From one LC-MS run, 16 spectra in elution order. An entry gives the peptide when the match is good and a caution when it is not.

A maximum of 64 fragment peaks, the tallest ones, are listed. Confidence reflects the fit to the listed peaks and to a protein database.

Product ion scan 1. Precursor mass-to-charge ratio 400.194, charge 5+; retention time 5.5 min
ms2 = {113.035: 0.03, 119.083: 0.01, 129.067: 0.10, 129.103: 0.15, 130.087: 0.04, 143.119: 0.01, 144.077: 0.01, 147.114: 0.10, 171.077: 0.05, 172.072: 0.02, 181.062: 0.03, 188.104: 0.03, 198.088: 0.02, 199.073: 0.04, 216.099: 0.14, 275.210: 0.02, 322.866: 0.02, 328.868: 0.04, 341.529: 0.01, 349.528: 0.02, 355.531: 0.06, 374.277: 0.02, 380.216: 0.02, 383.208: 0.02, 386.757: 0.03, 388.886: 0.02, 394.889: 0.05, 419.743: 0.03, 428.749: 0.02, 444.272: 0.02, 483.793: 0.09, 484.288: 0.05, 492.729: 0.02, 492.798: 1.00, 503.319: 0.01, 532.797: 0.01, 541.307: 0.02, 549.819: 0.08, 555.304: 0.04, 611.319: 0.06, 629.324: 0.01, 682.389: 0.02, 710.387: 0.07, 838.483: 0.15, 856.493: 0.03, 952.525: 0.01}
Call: unknown

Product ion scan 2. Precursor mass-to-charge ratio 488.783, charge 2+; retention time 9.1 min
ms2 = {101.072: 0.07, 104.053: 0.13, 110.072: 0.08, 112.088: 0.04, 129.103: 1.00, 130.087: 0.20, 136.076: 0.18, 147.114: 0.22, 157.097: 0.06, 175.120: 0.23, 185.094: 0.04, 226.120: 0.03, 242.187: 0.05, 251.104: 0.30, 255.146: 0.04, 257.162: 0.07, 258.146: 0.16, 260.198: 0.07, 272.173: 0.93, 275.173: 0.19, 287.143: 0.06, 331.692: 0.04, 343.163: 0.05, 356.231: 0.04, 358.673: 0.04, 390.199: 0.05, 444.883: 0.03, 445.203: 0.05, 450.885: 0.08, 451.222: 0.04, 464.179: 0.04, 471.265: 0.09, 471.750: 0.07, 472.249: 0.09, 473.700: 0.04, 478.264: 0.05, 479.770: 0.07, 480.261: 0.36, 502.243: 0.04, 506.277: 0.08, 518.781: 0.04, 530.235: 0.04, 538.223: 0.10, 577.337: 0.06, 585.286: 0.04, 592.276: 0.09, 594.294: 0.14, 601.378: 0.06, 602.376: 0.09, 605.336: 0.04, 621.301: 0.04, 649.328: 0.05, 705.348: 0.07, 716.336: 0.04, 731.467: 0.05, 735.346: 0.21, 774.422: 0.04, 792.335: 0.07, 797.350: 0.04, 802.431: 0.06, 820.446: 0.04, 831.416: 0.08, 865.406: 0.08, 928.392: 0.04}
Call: no reliable match

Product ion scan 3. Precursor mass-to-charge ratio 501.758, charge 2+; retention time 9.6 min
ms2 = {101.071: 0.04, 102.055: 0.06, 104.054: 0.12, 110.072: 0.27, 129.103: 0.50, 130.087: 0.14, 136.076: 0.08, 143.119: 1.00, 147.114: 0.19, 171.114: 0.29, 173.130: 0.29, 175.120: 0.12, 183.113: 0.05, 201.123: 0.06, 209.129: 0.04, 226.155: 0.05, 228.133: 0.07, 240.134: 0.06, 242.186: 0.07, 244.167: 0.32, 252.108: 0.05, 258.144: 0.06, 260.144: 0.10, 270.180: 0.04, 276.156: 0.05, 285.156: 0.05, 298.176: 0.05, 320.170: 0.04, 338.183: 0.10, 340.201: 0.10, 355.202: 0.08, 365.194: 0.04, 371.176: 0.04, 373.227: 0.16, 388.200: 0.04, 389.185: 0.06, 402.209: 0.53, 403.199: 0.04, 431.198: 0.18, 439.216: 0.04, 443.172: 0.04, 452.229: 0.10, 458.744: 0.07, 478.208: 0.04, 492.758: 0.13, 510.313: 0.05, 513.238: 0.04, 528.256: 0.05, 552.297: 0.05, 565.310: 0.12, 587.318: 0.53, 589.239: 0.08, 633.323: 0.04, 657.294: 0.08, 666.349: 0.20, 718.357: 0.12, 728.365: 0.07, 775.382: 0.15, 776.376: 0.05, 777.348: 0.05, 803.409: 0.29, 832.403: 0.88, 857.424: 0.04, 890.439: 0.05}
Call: unassigned

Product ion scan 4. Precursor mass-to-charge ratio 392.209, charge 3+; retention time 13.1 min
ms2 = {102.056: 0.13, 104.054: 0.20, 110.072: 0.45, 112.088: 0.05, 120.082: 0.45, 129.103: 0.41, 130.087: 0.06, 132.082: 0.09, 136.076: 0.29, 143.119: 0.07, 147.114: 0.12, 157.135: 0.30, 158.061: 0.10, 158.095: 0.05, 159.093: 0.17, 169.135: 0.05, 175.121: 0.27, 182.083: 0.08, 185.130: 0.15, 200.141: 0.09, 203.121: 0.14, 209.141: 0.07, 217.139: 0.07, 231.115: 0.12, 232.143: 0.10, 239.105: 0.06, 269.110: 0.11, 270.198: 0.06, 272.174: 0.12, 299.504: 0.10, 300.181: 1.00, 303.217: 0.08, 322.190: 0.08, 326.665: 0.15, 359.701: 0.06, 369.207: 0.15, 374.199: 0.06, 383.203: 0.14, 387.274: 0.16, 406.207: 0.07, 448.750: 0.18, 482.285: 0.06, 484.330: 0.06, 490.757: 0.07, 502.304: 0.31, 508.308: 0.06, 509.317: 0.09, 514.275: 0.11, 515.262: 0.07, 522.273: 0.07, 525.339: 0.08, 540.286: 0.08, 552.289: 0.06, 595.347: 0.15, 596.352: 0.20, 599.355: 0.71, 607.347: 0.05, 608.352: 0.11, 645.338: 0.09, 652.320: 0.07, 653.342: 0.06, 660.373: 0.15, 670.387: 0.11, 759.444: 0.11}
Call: FMHVDELKR [0.95]
Peak labels:
imm. F 120.082
imm. H 110.072
y1+ 175.121
imm. M 104.054
y7++ 448.750
y5+ 660.373
imm. E 102.056
y8++ 514.275
y6+ 759.444
y7+++ 299.504
y3-NH3++ 200.141
y2+ 303.217
y1-NH3+ 158.095
imm. R-NH3 112.088

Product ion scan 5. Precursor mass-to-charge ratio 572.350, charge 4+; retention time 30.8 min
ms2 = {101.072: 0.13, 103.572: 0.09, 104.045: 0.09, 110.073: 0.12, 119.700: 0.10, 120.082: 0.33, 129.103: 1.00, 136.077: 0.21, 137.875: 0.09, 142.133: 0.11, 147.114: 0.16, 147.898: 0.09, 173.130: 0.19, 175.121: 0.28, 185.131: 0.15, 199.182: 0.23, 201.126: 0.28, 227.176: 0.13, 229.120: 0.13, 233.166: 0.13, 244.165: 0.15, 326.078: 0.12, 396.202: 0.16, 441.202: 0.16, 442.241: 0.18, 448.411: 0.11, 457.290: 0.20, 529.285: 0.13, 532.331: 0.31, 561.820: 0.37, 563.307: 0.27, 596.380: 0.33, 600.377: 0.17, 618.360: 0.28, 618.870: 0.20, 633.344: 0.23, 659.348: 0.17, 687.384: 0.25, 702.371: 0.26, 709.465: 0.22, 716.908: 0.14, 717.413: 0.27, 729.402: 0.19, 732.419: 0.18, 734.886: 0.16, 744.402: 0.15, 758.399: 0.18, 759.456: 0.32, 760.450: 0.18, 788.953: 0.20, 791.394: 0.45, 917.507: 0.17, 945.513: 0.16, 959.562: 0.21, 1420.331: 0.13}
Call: no reliable match

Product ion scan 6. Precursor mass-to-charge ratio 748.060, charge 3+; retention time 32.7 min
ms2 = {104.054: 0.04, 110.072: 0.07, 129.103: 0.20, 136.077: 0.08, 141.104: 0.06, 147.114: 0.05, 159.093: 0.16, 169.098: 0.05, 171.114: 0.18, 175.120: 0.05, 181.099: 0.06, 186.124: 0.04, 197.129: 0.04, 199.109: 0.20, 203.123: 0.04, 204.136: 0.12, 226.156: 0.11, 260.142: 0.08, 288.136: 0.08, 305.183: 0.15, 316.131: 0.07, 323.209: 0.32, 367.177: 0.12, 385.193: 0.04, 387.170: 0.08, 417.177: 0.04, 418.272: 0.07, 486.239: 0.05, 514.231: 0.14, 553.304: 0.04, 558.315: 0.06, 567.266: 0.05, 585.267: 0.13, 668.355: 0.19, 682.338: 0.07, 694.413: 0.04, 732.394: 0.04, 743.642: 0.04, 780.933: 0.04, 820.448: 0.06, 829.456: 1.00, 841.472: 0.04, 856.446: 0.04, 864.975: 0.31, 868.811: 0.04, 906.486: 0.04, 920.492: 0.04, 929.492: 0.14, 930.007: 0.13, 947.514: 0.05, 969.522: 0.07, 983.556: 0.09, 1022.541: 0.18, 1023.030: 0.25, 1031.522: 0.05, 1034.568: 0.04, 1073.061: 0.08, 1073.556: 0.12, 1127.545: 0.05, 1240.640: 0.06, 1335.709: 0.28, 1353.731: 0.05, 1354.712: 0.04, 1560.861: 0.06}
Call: no reliable match

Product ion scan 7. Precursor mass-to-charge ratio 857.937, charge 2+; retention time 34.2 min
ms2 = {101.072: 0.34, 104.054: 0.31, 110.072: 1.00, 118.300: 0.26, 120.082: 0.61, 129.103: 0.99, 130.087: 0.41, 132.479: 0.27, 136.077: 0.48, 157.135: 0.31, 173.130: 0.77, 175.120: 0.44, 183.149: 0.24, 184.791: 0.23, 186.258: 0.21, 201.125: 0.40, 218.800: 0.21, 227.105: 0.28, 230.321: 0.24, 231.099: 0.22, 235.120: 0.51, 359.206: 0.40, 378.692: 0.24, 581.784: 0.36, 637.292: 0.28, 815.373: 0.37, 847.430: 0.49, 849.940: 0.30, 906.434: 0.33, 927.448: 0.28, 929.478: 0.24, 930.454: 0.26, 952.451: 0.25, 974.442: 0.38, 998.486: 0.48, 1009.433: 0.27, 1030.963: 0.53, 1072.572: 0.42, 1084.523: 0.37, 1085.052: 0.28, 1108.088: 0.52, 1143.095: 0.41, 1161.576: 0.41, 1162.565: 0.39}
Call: unknown

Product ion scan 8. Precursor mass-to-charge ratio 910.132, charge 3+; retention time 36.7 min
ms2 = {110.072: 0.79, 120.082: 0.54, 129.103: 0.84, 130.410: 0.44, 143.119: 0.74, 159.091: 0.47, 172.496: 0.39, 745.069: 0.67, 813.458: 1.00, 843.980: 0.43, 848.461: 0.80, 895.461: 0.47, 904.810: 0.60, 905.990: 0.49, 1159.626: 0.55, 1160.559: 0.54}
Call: unidentified

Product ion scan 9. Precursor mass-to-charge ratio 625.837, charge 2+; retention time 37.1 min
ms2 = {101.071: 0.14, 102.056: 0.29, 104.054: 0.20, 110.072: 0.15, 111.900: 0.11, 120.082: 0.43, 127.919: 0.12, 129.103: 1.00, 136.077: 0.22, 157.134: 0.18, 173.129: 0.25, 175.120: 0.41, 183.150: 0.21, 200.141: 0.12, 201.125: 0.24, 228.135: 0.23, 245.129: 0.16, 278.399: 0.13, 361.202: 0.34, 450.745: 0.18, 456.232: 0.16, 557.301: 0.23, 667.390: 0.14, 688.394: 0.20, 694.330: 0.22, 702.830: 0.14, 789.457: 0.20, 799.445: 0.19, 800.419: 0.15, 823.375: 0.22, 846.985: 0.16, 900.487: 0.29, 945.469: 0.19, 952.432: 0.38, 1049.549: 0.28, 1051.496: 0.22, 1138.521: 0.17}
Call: unknown

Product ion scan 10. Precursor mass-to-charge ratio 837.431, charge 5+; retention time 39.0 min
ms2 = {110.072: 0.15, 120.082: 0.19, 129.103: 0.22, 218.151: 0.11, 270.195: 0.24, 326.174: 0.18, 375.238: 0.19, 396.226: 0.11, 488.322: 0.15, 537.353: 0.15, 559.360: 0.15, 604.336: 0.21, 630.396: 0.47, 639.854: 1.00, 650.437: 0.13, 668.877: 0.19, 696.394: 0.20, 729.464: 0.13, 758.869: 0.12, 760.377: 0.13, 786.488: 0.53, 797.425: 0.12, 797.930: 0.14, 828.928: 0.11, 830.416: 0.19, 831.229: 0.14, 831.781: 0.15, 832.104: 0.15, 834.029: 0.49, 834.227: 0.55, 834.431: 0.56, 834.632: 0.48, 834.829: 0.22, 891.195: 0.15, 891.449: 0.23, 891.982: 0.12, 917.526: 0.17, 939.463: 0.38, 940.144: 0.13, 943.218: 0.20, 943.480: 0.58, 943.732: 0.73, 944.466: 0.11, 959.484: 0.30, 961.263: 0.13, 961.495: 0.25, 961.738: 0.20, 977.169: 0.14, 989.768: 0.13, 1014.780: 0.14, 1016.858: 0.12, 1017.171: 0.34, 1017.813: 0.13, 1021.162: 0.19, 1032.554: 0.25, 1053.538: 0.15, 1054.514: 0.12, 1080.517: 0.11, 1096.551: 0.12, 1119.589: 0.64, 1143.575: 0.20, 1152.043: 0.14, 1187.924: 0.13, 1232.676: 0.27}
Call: QTLAPLSGKEVMLGIRPEFINDDAAFMAAHPDWTLEAK [0.60]
Peak labels:
precursor-NH3^5 2nd isotope 834.431
precursor-NH3^5 isotope 834.227
precursor-NH3^5 834.029
precursor-NH3^5 3rd isotope 834.632
y8+ 959.484
y1-H2O+ 129.103
imm. F 120.082
b3-NH3+ 326.174
y28+++ 1053.538
imm. H 110.072
y13++ 758.869
y9+ 1096.551
y2+ 218.151
b4-H2O+ 396.226
Further peaks fit a co-eluting peptide: RLPGLLSGGNQNALSDMGVAALSLR/3 at m/z 837.46, with b2+ 270.195, y3+ 375.238, y4+ 488.322, b5+ 537.353, y5+ 559.360, y6+ 630.396, b6+ 650.437, y7+ 729.464, y8+ 786.488, y9+ 917.526, y10+ 1032.554, y11+ 1119.589, y12+ 1232.676

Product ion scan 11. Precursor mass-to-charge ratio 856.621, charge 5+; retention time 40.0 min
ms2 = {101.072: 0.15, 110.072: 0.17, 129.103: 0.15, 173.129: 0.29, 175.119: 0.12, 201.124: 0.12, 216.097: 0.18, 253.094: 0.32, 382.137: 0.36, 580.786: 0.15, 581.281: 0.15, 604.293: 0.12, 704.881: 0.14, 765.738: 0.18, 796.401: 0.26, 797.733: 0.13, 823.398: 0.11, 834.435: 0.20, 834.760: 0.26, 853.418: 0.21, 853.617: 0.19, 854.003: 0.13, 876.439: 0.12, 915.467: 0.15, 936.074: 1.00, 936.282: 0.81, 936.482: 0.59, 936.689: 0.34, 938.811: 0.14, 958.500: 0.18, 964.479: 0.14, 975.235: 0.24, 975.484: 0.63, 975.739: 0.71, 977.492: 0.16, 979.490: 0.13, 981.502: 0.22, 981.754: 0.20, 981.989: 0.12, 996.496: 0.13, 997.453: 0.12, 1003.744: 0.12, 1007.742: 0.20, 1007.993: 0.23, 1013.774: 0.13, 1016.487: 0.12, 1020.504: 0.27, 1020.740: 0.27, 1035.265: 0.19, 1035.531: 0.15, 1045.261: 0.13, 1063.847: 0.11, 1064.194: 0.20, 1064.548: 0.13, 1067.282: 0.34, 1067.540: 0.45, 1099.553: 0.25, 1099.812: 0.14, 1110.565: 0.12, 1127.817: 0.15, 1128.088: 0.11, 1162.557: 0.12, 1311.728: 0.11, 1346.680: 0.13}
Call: DHEPAFVWEHKNPVRLPVHPEAFSDHPLWQEYSER [0.60]
Peak labels:
b18-H2O++ 1067.540
b3+ 382.137
b2+ 253.094
imm. H 110.072
imm. Q 101.072
y22++ 1346.680
y7+ 997.453
y19++ 1162.557
y1+ 175.119
y9++ 604.293

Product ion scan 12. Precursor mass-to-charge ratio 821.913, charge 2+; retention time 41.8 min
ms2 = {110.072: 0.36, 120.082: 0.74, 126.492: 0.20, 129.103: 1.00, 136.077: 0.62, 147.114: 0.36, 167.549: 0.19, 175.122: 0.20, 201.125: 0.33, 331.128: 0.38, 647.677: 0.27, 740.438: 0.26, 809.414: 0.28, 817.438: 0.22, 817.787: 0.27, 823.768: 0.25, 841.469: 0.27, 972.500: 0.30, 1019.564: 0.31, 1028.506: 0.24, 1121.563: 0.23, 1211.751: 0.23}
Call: no peptide assigned

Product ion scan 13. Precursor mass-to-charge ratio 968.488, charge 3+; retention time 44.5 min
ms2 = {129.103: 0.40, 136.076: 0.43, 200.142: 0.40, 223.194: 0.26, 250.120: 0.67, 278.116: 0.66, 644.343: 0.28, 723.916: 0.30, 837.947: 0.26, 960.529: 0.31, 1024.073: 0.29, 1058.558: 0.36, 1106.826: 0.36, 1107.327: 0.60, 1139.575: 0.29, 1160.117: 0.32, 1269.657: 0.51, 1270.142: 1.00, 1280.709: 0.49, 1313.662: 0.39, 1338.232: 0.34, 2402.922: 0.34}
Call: unknown

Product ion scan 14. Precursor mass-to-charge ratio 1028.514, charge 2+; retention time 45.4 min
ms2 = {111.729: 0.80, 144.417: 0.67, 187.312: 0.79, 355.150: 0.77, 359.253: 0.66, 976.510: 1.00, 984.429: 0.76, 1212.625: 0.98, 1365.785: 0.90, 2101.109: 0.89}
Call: no peptide assigned

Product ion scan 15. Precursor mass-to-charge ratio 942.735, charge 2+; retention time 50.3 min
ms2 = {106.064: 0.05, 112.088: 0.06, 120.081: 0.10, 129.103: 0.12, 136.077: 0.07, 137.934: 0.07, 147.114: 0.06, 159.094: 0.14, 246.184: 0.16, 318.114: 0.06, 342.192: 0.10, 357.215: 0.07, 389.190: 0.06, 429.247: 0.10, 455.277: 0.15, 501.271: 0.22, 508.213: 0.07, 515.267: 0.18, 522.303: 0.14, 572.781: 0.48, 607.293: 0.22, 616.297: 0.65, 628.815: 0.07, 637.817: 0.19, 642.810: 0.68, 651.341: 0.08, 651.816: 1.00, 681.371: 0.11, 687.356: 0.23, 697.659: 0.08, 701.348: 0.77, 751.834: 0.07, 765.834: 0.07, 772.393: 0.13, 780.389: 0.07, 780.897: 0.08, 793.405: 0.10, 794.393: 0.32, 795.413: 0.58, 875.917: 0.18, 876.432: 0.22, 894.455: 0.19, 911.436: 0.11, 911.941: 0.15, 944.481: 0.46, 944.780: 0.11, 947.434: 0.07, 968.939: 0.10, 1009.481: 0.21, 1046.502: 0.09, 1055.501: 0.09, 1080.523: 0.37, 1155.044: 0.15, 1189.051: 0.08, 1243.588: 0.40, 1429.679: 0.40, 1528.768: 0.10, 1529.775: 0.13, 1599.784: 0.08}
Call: unidentified

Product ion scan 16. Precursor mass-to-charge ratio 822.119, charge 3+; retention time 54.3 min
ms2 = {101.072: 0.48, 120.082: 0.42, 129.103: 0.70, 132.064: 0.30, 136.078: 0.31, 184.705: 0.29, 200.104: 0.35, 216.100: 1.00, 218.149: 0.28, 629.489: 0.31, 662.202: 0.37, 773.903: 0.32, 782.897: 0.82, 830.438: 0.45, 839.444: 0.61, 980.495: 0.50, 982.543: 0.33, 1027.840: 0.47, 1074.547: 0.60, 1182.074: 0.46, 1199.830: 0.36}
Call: no peptide assigned

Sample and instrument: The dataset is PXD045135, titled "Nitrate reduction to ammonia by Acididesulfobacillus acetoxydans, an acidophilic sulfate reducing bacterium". Source organism: Acididesulfobacillus acetoxydans. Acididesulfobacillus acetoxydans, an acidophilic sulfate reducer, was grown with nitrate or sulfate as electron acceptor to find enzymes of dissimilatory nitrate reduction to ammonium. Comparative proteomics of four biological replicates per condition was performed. Sample details: strain: DSM 29876; material: cells; medium: anoxic basal medium with glycerol and yeast extract; time: mid-exponential phase; treatment: nitrate as electron acceptor (20 mM nitrate). The protein sample was treated with trypsin for digestion. Peptides were fragmented with HCD and the spectra were recorded on Orbitrap Exploris 480.